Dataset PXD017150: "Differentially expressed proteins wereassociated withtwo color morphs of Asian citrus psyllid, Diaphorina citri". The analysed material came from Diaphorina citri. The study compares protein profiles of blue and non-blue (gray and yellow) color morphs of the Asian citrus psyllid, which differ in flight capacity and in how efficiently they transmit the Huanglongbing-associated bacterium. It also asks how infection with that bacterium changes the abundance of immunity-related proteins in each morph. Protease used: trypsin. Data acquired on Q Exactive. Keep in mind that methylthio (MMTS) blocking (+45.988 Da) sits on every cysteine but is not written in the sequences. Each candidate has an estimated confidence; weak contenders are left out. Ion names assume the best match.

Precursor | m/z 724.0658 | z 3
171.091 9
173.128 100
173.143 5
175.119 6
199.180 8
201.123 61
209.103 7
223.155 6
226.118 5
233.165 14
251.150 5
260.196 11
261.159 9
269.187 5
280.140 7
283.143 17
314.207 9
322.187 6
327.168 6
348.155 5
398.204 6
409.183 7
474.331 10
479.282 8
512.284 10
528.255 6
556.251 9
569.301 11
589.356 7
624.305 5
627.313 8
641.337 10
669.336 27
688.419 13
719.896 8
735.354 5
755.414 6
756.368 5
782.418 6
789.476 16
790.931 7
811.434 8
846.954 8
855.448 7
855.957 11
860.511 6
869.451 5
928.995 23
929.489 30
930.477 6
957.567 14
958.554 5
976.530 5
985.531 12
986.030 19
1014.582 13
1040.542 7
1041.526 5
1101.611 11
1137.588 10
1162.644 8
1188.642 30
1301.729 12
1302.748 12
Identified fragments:
* 260.196 = y2 +IK
* 474.331 = y4 +TL
* 589.356 = y5 +D
* 688.419 = y6 +V
* 789.476 = y7 +T
* 860.511 = y8 +A
* 957.567 = y9 +P
* 479.282 = y9++
* 1014.582 = y10 +G
* 1101.611 = y11 +S
* 1188.642 = y12 +S
* 1301.729 = y13 +I
* 719.896 = y14++ +H
* 755.414 = y15++ +A
* 790.931 = y16++ +A
* 855.448 = y17++ +E
* 928.995 = y18++ +F
* 985.531 = y19++ +I
* 201.123 = b2 +SL
* 314.207 = b3 +I
* 869.451 = b8
* 846.954 = y17-NH3++
* 976.530 = y19-H2O++
* 782.418 = b16-H2O++
* 173.128 = a2
* 209.103 = internal-AH
* 223.155 = internal-HI-CO
* 226.118 = internal-GPA
* 233.165 = internal-IF-CO
* 251.150 = internal-HI
* 261.159 = internal-IF
* 280.140 = internal-AAH
* 322.187 = internal-AHI
* 327.168 = internal-GPAT
* 348.155 = internal-FEA
* 409.183 = internal-EAAH
* 855.957 = y17++ iso1
* 929.489 = y18++ iso1
* 986.030 = y19++ iso1
Peptide candidates:
1) SLIFEAAHISSGPATVDTLIK - 99%
Modified residues: none; Chemical formula: C98H160N24O31; Precursor mass error: +3.4 ppm; Share of listed intensity explained: 72%; Backbone bonds with an ion: 17 of 20; Residues whose order the peaks leave open: S1-L2, T18-L19, I20-K21